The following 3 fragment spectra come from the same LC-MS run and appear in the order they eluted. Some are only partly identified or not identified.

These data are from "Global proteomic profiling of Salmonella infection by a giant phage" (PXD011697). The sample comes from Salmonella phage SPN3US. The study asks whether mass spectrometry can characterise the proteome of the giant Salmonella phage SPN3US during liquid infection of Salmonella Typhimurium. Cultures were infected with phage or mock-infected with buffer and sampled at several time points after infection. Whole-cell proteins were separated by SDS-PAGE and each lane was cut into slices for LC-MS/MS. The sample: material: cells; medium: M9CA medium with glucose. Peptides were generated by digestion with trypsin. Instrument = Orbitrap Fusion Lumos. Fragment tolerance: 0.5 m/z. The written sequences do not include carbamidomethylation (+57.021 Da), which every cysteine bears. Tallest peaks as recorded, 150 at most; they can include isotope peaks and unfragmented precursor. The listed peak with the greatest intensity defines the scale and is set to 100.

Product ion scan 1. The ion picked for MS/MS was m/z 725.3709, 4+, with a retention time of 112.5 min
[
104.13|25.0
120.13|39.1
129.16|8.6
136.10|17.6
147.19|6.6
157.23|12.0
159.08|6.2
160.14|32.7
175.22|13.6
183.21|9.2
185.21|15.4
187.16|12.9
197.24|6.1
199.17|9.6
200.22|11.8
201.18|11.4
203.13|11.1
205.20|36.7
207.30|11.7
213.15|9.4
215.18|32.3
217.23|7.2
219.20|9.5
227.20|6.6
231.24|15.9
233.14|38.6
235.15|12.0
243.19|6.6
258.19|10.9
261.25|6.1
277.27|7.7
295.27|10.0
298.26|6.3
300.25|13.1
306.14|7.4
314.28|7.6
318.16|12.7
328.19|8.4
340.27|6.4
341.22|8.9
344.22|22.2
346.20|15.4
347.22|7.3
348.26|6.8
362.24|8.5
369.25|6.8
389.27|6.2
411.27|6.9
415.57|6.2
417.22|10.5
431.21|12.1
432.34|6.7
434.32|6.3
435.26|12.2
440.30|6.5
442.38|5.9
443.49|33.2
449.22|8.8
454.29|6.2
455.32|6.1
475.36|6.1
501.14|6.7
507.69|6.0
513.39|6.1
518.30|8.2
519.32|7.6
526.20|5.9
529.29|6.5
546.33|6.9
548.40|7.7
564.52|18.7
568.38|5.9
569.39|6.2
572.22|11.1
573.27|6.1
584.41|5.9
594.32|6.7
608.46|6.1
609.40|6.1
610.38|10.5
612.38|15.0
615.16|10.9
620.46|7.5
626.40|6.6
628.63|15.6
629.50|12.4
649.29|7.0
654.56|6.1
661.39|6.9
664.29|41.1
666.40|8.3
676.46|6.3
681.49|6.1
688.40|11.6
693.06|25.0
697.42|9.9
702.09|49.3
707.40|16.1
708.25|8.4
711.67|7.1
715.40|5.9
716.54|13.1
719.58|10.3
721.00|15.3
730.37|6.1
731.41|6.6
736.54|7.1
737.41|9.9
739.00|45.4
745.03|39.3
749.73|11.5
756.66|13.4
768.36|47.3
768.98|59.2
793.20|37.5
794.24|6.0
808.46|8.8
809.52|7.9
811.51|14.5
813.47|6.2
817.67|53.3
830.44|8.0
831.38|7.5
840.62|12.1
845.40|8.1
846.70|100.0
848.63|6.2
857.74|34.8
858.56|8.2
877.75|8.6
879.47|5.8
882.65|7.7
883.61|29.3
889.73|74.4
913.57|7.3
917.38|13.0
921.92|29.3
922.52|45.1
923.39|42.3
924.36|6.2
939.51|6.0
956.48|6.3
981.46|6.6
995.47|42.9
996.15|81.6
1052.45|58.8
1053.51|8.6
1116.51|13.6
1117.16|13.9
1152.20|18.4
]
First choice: MTESFAQ(deam)LFEESLKEIETRPGSIVR, probability 0.30; or MTESFAQLFEESLKEIETRPGSIVR picked at isotope +1, probability 0.15
Marked peaks (best match): immonium M 104.13, immonium F 120.13, y1+ 175.22, a2+ 205.20, b2-H2O+ 215.18, b2+ 233.14, b3-H2O+ 344.22, b3+ 362.24, b4-H2O+ 431.21, y8++ 443.49, b4+ 449.22, y10++ 564.52, y15+++ 572.22, y6-H2O+ 610.38, b6-H2O+ 649.29, y17+++ 664.29, y12++ 693.06, prec-H2O++++ 721.00, y19+++ 745.03, y13++ 749.73, y14++ 793.20, y21+++ 817.67, y22+++ 846.70, y15++ 857.74, y23+++ 889.73, y16++ 921.92, y17++ 995.47, y18++ 1052.45, y19++ 1116.51, y20++ 1152.20

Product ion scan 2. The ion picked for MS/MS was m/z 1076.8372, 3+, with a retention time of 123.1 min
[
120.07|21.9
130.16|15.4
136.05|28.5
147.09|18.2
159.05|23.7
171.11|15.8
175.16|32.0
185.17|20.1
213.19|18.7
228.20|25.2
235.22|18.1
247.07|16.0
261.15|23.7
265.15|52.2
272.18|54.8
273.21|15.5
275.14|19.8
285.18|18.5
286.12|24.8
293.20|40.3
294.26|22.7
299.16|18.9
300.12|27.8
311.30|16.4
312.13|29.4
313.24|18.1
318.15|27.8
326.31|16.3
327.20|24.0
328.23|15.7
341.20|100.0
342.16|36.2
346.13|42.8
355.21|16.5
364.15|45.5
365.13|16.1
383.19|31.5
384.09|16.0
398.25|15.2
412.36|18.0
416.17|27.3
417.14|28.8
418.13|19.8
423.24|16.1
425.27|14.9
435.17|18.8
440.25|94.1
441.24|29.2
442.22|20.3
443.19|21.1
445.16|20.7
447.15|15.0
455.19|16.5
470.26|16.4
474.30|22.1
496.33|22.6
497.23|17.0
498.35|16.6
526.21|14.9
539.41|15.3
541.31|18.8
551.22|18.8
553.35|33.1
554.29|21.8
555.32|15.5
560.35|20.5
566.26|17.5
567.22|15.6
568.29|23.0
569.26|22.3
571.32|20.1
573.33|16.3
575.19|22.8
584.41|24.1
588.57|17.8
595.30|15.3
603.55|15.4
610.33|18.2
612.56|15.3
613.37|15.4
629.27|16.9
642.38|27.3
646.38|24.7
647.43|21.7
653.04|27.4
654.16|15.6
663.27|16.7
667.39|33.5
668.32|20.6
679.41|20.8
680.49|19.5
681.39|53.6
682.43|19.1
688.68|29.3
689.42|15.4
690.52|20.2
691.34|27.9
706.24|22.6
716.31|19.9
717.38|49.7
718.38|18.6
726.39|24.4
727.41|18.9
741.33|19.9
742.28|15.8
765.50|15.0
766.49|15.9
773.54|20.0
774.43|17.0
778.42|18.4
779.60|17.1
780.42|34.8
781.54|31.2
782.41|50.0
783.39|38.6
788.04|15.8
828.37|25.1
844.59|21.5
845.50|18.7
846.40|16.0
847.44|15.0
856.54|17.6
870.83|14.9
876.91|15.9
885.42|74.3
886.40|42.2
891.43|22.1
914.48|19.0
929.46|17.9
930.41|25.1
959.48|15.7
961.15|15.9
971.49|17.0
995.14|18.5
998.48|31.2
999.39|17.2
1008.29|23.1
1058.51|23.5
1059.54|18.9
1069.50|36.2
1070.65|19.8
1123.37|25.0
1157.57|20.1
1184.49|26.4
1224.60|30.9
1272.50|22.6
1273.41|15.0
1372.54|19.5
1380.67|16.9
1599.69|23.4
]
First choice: EYAVDFN(deam)GDGHINLWDPVDAIGSVANYFK picked at isotope +1, probability 0.75; or EYAVDFNGDGHIN(deam)LWDPVDAIGSVANYFK picked at isotope +1, probability 0.10
Marked peaks (best match): immonium F 120.07, immonium Y 136.05, y1+ 147.09, immonium W 159.05, a2+ 265.15, b2-H2O+ 275.14, b2+ 293.20, b3-H2O+ 346.13, b3+ 364.15, b3+ iso1 365.13, b4-H2O+ 445.16, y4-H2O+ 553.35, y4+ 571.32, y5+ or y12++ 642.38, b13++ 717.38, y6+ 741.33, y7+ 828.37, y8+ 885.42, y8+ iso1 886.40, y9+ 998.48, y9+ iso1 999.39, y10+ 1069.50, y10+ iso1 1070.65, y11+ 1184.49, y13+ 1380.67

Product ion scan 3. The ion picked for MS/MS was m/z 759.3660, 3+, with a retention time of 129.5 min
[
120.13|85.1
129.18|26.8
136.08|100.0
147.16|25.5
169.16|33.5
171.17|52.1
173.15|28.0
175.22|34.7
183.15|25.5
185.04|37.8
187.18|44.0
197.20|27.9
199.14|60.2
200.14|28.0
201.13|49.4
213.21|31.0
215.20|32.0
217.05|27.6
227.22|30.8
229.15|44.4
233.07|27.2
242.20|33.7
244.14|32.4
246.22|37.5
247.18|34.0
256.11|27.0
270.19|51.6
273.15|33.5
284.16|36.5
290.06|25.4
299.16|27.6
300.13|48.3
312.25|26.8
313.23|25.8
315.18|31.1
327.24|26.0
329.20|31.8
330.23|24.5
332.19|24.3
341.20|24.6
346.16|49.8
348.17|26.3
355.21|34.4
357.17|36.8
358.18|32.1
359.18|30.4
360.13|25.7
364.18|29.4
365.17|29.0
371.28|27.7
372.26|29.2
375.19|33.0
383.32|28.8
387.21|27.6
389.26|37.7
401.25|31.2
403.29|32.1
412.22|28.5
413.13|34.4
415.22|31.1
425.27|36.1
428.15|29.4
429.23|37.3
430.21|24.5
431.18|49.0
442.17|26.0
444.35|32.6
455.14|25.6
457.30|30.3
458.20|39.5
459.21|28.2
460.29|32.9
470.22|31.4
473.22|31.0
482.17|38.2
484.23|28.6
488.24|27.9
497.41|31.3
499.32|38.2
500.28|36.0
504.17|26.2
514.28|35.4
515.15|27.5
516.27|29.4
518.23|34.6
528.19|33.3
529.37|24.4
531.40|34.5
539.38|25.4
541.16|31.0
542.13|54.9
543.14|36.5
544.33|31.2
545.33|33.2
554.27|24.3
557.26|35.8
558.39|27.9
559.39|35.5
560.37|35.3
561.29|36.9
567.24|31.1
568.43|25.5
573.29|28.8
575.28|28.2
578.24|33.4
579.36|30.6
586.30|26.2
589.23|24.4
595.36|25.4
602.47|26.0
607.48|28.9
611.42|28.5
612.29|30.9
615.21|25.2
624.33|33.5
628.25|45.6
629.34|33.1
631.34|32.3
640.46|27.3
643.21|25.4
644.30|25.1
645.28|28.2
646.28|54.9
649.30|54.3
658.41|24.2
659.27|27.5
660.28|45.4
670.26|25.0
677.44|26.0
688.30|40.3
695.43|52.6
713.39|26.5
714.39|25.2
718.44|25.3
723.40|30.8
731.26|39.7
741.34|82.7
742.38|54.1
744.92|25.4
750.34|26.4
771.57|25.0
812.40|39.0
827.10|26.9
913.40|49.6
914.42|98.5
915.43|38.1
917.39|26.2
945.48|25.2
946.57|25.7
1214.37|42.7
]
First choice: ESFLTVSGQLNGETYACALSK picked at isotope +1, probability 0.80
Marked peaks: immonium F 120.13, y1-H2O+ 129.18, immonium Y 136.08, y1+ 147.16, b2+ 217.05, b3+ 364.18, y5+ or b5+ 578.24, y11++ 607.48, y6+ 649.30, b6-H2O+ 659.27, b6+ 677.44, y7+ 812.40, y8+ 913.40